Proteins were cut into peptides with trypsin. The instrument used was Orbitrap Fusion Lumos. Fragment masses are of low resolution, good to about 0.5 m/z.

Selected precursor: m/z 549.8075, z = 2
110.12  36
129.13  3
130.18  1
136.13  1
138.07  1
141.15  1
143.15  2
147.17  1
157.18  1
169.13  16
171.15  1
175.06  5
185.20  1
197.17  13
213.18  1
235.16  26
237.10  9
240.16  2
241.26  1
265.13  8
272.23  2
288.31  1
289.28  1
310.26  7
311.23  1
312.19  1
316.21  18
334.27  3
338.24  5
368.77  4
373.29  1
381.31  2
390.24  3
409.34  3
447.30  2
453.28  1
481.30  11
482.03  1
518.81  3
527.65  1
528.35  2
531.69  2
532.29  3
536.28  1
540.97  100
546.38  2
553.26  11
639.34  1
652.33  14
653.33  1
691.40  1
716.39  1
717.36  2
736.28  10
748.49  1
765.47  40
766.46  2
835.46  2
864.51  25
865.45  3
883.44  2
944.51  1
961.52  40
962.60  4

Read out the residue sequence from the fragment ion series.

Precursor (2+) at m/z 549.8075: neutral mass 1097.600 Da.

y ions: C-terminus first, starting mass water plus a proton (19.018):
y1 175.06: +156.04 = R
y3 390.24: +215.18 = a mass that would fit K/Q + S, or N + T
y4 553.26: +163.02 = Y
y5 652.33: +99.07 = V
y6 765.47: +113.14 = L/I
y7 864.51: +99.04 = V
y8 961.52: +97.01 = P
Delta (MH+ - last y): 137.09 = H

Reading from the N-terminal end, the b series starts at a proton (1.007):
b2 235.16: +234.15 = a mass that would fit A + Y, or F + S, or H + P, or M(+15.99) + S
b3 334.27: +99.11 = V

So far the sequence reads HPVLVY(215.18 Da)R, with masses in place of the unread parts. Any L could be I.

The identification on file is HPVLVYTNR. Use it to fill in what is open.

215.18 Da is TN, whose residues add up to 215.091.
The peptide's calculated mass is 1097.598 Da.

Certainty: 99%
What each peak is: 175.06 y1, 235.16 b2, 316.21 b3-H2O, 334.27 b3, 390.24 y3, 481.30 y8^2+, 540.97 p-H2O^2+, 553.26 y4, 652.33 y5, 653.33 y5 isotope, 765.47 y6, 766.46 y6 isotope, 864.51 y7, 865.45 y7 isotope, 961.52 y8, 962.60 y8 isotope